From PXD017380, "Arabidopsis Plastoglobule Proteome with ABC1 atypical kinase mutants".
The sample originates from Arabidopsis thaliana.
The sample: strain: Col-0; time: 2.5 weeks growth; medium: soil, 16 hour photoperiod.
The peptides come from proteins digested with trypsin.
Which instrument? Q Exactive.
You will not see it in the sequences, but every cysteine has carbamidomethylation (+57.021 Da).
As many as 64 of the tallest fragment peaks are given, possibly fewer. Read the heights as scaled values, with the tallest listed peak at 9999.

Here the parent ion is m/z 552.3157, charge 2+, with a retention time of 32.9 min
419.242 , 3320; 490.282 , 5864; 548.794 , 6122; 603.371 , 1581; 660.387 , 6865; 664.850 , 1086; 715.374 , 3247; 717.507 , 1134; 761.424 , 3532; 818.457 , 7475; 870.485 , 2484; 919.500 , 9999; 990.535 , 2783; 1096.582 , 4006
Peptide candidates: {"LATGTGIAPFR": "high, 99%"}
Modified residues: none
Calculated mass: 1102.6135 Da
Error: +3.0 ppm
Backbone bonds with an ion: 8 of 10
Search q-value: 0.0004
Observed mass: 1102.617 Da
Peptide ends: one end was not made by the enzyme
Stretches of unproven order: P9-R11
Peak annotations: y9 919.50 | y8 818.46 | y6 660.39 | y4 490.28 | y7 761.42 | y3 419.24 | y10 990.54 | y5 603.37